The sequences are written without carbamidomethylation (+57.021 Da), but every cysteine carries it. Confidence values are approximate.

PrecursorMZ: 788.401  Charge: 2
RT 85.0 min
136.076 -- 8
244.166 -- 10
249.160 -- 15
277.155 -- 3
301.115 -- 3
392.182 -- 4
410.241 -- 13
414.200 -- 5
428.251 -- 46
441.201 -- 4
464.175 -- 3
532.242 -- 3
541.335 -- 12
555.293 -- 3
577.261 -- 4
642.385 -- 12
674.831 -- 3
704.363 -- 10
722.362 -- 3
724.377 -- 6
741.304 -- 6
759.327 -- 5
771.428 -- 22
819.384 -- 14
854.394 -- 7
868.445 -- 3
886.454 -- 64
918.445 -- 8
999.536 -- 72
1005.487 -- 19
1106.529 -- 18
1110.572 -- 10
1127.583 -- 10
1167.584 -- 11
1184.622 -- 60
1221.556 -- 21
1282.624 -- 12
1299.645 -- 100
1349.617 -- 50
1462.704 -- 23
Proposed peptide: IYDGQLDETLPSPK [99%]
Mods: none
Explained intensity: 73%
Backbone bonds with an ion: 10 of 13
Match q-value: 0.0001
Stretches of unproven order: G4-Q5, P11-S12, P13-K14
What each peak is: {"136.076": "imm. Y", "244.166": "y2", "249.160": "a2", "277.155": "b2", "301.115": "internal-DGQ", "392.182": "b3", "410.241": "y4-H2O", "414.200": "internal-DGQL", "428.251": "y4", "464.175": "internal-YDGQ", "541.335": "y5", "555.293": "y10-H2O^2+", "577.261": "b5", "642.385": "y6", "771.428": "y7", "868.445": "y8-H2O", "886.454": "y8", "999.536": "y9", "1110.572": "y10-NH3", "1167.584": "y11-NH3", "1184.622": "y11", "1282.624": "y12-NH3", "1299.645": "y12", "1462.704": "y13"}
Looks chimeric with: ILGADTSVDLEETGR [z=2] - y6 704.363, y7 819.384, y9 1005.487, y10 1106.529, y11 1221.556, y13 1349.617

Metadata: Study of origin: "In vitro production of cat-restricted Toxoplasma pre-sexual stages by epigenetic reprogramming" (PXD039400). Species in the dataset: Homo sapiens and Toxoplasma gondii RH. Conditions of this sample: strain: RH AP2XII-1 mAID / AP2XI-2 mAID; material: infected human foreskin fibroblast cells; genotype: AP2XII-1 and AP2XI-2 conditional double knockdown (auxin-inducible degron); treatment: indole-3-acetic acid (AP2 depletion); time: 48 h; medium: DMEM with 10% fetal bovine serum. Enzyme: trypsin. Acquired on Q Exactive HF.